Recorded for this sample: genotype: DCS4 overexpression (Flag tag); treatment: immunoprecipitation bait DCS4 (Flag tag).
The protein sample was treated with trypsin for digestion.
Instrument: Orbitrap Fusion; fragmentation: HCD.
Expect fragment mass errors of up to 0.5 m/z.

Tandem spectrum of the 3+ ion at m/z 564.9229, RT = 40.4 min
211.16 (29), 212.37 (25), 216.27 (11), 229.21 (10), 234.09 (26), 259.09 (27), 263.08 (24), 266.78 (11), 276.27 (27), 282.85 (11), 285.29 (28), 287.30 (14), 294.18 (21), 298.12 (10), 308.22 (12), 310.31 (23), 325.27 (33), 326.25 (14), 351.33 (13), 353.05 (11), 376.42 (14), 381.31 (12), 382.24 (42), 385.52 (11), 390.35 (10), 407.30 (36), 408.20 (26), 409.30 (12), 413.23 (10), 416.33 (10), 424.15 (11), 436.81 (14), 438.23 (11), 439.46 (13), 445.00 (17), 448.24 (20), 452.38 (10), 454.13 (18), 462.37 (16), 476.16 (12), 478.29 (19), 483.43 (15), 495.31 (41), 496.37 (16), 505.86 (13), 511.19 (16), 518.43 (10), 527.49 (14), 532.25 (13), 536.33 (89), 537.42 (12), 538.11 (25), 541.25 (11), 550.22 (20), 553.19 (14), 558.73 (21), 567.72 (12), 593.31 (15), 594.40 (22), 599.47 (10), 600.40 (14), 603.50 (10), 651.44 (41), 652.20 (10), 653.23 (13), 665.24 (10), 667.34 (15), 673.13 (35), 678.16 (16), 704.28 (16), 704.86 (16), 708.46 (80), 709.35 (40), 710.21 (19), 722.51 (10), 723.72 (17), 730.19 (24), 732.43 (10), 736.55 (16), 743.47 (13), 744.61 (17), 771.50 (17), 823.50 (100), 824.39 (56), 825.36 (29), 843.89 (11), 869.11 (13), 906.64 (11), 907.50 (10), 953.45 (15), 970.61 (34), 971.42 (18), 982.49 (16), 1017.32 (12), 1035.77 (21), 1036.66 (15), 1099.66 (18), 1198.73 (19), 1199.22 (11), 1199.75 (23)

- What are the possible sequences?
  1. VANPIVEM[+15.9949]DGDEMTR, 0.99

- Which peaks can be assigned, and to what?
  y2 276.27, b3 285.29, b4 382.24, y3 407.30, b5 495.31, b5 iso1 496.37, y4 536.33, y4 iso1 537.42, y9++ 550.22, b6 594.40, y5 651.44, y12++ 704.86, y6 708.46, y6 iso1 709.35, y7 823.50, y7 iso1 824.39, y8 970.61, y8 iso1 971.42, y9 1099.66

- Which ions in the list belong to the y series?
  y2, y3, y4, y5, y6, y7, y8, y9 and y12.

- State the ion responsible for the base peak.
  That's y7 at m/z 823.50, in other words the last 7 residues (DGDEMTR), charge 1+.

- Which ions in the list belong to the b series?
  b3, b4, b5 and b6.